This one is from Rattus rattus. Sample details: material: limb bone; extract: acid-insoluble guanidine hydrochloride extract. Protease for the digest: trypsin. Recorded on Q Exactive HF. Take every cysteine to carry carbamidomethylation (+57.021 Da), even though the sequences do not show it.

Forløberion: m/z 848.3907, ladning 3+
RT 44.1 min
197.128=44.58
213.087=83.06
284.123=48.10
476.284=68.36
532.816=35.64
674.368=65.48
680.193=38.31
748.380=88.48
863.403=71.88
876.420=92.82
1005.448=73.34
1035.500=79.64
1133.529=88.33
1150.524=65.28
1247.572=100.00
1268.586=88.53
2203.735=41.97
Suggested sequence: none found
Measured neutral mass: 2542.150 Da